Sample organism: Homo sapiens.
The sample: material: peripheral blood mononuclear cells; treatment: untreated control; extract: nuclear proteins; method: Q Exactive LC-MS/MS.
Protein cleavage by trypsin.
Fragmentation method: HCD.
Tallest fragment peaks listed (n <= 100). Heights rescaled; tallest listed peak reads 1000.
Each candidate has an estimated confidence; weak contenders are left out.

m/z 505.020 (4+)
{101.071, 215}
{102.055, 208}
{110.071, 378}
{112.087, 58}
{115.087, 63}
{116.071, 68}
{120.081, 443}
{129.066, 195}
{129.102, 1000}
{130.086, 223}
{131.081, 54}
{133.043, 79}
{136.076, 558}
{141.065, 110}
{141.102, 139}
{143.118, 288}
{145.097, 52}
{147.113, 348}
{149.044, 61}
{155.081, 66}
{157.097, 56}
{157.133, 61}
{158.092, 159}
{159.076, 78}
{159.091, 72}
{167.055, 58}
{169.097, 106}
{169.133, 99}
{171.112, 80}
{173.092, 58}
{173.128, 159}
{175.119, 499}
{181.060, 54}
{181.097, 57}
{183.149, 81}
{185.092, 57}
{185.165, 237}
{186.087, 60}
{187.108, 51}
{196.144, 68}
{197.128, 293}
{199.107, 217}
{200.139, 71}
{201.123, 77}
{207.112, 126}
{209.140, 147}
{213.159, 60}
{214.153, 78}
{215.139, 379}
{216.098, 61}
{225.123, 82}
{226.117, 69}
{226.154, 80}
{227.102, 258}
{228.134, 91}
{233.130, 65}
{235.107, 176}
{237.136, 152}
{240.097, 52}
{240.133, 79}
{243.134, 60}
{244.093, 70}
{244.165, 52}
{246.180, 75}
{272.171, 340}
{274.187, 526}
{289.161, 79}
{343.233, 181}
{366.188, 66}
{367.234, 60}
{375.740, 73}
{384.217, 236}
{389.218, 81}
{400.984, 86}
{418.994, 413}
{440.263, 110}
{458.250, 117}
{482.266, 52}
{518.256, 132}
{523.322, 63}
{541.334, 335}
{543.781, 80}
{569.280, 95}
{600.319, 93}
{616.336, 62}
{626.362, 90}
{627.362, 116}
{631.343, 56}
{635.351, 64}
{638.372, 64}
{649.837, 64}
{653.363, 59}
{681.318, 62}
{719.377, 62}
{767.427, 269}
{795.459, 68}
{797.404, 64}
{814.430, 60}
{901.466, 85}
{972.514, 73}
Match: QLGISATM[Oxidation]LNASSSKEHVK (confidence 90%)
Mods: oxidation on M8
Calculated mass: 2016.0310 Da
Matched intensity: 22%
Organism: Homo sapiens
Neutral mass: 2016.051 Da
Residues whose order the peaks leave open: Q1-M8, S13-H17
Fragment matches: 101.071 [a1], 102.055 [imm(E)], 110.071 [imm(H)], 129.102 [y1-H2O], 130.086 [y1-NH3], 147.113 [y1], 214.153 [a2], 225.123 [b2-NH3], 246.180 [y2], 482.266 [b5-NH3], 543.781 [y10^2], 600.319 [y11^2], 653.363 [b7-H2O], 797.404 [y7-NH3], 814.430 [y7], 901.466 [y8], 972.514 [y9]